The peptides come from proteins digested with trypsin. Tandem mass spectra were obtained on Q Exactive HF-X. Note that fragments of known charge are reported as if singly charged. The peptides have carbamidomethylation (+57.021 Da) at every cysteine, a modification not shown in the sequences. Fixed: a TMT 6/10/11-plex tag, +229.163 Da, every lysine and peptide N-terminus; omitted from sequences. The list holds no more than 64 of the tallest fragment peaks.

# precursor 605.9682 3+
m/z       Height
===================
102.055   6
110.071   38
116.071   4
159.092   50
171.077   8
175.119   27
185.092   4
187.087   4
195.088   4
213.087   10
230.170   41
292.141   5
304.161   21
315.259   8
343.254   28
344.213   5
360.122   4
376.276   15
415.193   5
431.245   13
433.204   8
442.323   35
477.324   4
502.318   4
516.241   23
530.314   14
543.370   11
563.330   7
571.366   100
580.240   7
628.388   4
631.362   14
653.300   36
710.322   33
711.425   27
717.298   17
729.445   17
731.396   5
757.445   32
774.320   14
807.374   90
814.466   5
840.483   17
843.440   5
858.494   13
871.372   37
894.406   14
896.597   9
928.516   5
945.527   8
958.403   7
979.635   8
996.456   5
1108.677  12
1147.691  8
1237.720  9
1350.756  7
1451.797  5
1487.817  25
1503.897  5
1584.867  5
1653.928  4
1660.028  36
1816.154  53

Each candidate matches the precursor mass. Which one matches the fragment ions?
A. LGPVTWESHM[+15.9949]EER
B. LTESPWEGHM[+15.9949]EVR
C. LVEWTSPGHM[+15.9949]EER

Final answer: C, LVEWTSPGHM[+15.9949]EER. The number of matched b and y ions is 6 for A, 2 for B and 14 for C.

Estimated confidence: 99%
Interpreted peaks:
y1: 175.119
y2: 304.161
y3: 433.204
y4: 580.240
y5: 717.298
y6: 774.320
y7: 871.372
y8: 958.403
b1: 343.254
b2: 442.323
b3: 571.366
b4: 757.445
b5: 858.494
b6: 945.527
y3-H2O: 415.193
y4-CH4SO: 516.241
y5-CH4SO: 653.300
y6-CH4SO: 710.322
y7-CH4SO: 807.374
y8-CH4SO: 894.406
b5-H2O: 840.483
a1: 315.259
a3: 543.370
a4: 729.445
SP internal: 185.092
GH internal: 195.088
PGH internal: 292.141
imm. E: 102.055
imm. H: 110.071
imm. W: 159.092
tag ion: 230.170